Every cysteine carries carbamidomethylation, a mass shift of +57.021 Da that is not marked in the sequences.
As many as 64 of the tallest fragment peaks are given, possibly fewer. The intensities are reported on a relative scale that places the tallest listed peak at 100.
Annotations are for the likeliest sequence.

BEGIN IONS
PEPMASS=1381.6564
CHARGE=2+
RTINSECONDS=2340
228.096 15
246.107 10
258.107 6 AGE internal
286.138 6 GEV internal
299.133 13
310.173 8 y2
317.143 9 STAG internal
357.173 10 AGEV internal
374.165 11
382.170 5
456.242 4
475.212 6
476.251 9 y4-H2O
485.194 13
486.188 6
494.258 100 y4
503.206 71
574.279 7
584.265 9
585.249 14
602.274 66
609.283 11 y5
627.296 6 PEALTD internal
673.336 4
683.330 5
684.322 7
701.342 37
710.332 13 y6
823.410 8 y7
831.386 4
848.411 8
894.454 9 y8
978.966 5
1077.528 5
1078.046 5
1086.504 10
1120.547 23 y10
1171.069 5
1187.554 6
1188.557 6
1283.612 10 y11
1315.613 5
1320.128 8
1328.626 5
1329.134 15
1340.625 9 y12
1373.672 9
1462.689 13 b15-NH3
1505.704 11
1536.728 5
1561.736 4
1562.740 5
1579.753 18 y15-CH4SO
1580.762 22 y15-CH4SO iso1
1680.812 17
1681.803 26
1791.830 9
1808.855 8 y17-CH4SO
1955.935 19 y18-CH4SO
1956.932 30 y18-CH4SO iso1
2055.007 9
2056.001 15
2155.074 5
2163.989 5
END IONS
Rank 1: VSTAGEVVFQTGM[Oxidation]VGYPEALTDPSYK
Estimated confidence: highly likely
PTMs: oxidation on M13; Molecular formula: C123H188N28O42S; Monoisotopic mass: 2761.3157 Da; Mass error: -6.3 ppm; Share of listed intensity explained: 41%; Cleavages seen: 9 of 25; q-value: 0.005; Organism: Homo sapiens; Termini: one end was not made by the enzyme; Order not shown by the fragments: V1-V14, P17-E18, P23-S24, Y25-K26

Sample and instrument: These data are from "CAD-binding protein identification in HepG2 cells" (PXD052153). Species: Homo sapiens. The sample: strain: HepG2; material: cell lysate; genotype: stable expression of FLAG-tagged CAD; treatment: pull-down with bait FLAG-CAD; extract: anti-FLAG M2 affinity purification, on-bead tryptic digest. Peptides were generated by digestion with trypsin. The instrument was Q Exactive, and the fragmentation method was HCD.